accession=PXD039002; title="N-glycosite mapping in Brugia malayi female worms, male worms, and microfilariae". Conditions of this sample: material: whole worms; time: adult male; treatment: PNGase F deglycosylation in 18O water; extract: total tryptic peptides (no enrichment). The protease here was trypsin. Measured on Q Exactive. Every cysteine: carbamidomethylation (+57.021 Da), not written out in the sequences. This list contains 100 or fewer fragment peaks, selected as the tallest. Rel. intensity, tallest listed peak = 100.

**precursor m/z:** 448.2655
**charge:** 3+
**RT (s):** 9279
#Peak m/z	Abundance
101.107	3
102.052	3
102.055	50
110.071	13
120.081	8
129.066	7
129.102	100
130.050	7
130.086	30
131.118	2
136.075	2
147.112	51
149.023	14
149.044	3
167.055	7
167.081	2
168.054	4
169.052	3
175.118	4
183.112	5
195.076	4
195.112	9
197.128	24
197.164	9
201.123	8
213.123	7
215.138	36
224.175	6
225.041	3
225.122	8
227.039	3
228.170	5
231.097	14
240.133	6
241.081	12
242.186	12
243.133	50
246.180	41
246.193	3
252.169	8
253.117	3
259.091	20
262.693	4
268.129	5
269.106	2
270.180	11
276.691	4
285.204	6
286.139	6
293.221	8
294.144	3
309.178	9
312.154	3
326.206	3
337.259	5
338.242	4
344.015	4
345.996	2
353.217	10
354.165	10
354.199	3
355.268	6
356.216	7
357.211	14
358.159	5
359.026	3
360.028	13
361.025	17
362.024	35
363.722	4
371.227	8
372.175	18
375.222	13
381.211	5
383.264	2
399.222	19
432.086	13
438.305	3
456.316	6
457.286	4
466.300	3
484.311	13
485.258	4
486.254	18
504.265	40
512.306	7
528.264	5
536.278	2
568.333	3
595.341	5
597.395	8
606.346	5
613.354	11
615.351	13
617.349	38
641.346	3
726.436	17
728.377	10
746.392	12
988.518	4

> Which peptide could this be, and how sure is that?
  IKLELEIEEVK (99%)

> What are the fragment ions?
y1	147.112
y2	246.180
y3	375.222
y4	504.265
y5	617.349
y5(2+)	309.178
y6	746.392
y8	988.518
y10(2+)	615.351
b2	242.186
b3	355.268
b4	484.311
b5	597.395
b6	726.436
b6(2+)	363.722
y1-18	129.102
y1-17	130.086
y2-18	228.170
y3-18	357.211
y4-18	486.254
y6-18	728.377
y10-18(2+)	606.346
b2-18	224.175
b3-18	337.259
b3-17	338.242
b4-18	466.300
a4	456.316
int(KLE-18)	353.217
int(ELE-18)	354.165
int(LEL)	356.216
int(EEV)	358.159
int(KLE)	371.227
int(ELE)	372.175
int(LELE)	485.258
K immonium	101.107
E immonium	102.055

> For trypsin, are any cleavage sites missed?
1, C-terminal to K2.

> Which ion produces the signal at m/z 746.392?
Assignment for m/z 746.392: y6, i.e. the last 6 residues (EIEEVK), charge 1+.

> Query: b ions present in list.
b2, b3, b4, b5 and b6.